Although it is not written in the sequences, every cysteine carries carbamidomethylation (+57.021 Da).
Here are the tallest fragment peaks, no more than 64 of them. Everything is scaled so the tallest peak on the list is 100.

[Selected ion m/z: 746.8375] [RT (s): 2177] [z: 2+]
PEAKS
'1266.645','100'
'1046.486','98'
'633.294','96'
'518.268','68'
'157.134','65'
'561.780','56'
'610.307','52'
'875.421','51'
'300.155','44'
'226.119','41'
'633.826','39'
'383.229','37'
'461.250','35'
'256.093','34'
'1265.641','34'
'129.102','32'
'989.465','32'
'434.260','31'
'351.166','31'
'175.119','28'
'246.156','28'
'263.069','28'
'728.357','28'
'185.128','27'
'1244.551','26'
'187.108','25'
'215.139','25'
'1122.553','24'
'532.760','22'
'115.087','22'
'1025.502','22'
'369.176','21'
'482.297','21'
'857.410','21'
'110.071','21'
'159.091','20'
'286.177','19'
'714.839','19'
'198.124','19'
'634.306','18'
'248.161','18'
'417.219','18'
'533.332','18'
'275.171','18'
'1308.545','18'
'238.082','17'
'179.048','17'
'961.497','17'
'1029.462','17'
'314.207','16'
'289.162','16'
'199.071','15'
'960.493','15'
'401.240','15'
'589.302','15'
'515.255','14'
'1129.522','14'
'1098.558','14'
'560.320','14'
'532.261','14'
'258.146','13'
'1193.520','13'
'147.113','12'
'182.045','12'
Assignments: {"y9": 1046.49, "y5": 633.29, "y4": 518.27, "a2": 157.13, "y7": 875.42, "b3": 300.16, "y8": 989.47, "y1": 175.12, "b2": 185.13, "y11-CH4SO": 1244.55, "y7-H2O": 857.41, "p-CH4SO^2+": 714.84, "y3": 417.22, "y11": 1308.55, "y9-NH3": 1029.46, "y2": 289.16, "y10-CH4SO": 1129.52, "y10": 1193.52}
Ranked matches:
1. ALDM[Oxidation]GNEIDTQNR, probability 99%
Chemical formula: C58H97N19O25S | Calculated mass: 1491.6624 Da | Cleavages seen: 10 of 12 | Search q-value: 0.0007 | Specificity: one end was not made by the enzyme

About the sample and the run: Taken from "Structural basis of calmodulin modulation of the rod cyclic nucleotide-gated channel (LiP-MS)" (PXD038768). The sample was obtained from Bos taurus. Protease for the digest: trypsin. Acquisition details: instrument Orbitrap Exploris 480, fragmentation HCD.